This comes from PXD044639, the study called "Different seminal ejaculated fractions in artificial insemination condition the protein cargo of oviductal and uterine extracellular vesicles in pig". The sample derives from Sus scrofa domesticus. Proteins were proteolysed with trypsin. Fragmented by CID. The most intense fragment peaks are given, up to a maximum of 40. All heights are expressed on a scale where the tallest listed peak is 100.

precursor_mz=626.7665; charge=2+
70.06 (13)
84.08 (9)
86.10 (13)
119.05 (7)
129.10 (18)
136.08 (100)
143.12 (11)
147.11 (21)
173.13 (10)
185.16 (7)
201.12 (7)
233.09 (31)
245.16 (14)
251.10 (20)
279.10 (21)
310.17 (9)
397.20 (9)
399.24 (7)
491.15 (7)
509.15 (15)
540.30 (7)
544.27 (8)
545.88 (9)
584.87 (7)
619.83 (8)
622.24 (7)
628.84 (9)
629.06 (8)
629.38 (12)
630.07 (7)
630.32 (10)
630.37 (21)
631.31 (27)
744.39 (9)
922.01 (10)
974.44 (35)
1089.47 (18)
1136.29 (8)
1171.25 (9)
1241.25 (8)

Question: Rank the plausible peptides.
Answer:
#1 YDDDISFSYK	0.99

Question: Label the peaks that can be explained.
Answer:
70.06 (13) [none]
84.08 (9) [K-NH3 immonium]
86.10 (13) [L/I immonium]
119.05 (7) [none]
129.10 (18) [y1-H2O+]
136.08 (100) [Y immonium]
143.12 (11) [none]
147.11 (21) [y1+]
173.13 (10) [int(IS-CO)]
185.16 (7) [none]
201.12 (7) [int(IS)]
233.09 (31) [none]
245.16 (14) [none]
251.10 (20) [a2+]
279.10 (21) [b2+]
310.17 (9) [y2+]
397.20 (9) [y3+]
399.24 (7) [none]
491.15 (7) [none]
509.15 (15) [b4+]
540.30 (7) [none]
544.27 (8) [y4+]
545.88 (9) [none]
584.87 (7) [none]
619.83 (8) [none]
622.24 (7) [b5+]
628.84 (9) [none]
629.06 (8) [none]
629.38 (12) [none]
630.07 (7) [none]
630.32 (10) [none]
630.37 (21) [none]
631.31 (27) [y5+]
744.39 (9) [y6+]
922.01 (10) [none]
974.44 (35) [y8+]
1089.47 (18) [y9+]
1136.29 (8) [none]
1171.25 (9) [none]
1241.25 (8) [none]

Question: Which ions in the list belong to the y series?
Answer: y1, y2, y3, y4, y5, y6, y8 and y9.

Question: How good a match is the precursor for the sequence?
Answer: A theoretical m/z of 626.7721 puts the error at -8.9 ppm.

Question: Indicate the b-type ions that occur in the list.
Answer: b2, b4 and b5.